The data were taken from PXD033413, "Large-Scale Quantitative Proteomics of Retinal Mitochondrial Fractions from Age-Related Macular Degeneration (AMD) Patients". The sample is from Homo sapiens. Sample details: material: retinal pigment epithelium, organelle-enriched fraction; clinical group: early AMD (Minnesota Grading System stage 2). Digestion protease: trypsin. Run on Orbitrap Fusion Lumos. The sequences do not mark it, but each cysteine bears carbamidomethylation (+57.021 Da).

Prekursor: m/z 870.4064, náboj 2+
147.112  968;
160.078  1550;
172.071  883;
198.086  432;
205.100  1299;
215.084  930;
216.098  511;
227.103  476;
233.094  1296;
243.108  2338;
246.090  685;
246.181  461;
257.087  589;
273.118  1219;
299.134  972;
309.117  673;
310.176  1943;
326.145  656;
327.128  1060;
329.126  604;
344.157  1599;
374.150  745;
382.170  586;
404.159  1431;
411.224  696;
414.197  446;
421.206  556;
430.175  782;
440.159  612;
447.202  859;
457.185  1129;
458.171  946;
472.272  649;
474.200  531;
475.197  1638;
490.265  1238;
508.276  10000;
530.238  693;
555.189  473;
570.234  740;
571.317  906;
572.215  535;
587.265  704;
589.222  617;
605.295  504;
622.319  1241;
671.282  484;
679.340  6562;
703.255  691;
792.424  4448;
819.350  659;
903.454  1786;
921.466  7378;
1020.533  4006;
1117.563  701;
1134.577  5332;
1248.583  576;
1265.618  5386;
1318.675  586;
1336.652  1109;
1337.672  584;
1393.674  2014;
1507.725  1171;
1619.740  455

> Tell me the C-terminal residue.
Residue: lysine (K).

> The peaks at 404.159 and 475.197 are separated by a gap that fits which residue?
Delta = 71.038; match: alanine (A) (residue mass 71.037).

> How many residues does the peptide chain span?
It contains 16 residues.

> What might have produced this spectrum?
MTNGAMNVEIGNPTYK
Chance of being right: 99%

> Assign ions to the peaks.
147.11 = y1, 172.07 = internal NG, 198.09 = internal TN-H2O, 205.10 = a2, 215.08 = b2-H2O, 216.10 = internal TN, 233.09 = b2, 243.11 = internal NGA, 246.09 = internal MN, 273.12 = internal TNG, 310.18 = y2, 329.13 = b3-H2O, 344.16 = internal TNGA, 374.15 = internal NGAM, 404.16 = b4, 411.22 = y3, 414.20 = internal EIGN, 447.20 = a5, 457.19 = b5-H2O, 458.17 = b5-NH3, 474.20 = internal MNVE, 475.20 = b5, 490.27 = y4-H2O, 508.28 = y4, 605.30 = y5-NH3, 622.32 = y5, 679.34 = y6, 703.26 = b7-NH3, 792.42 = y7, 819.35 = b8, 903.45 = y8-H2O, 921.47 = y8, 1020.53 = y9, 1134.58 = y10, 1248.58 = y11-NH3, 1265.62 = y11, 1336.65 = y12, 1393.67 = y13, 1507.73 = y14

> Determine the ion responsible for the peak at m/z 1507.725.
At m/z 1507.725 the ion is y14, which denotes the last 14 residues (NGAMNVEIGNPTYK), charge 1+.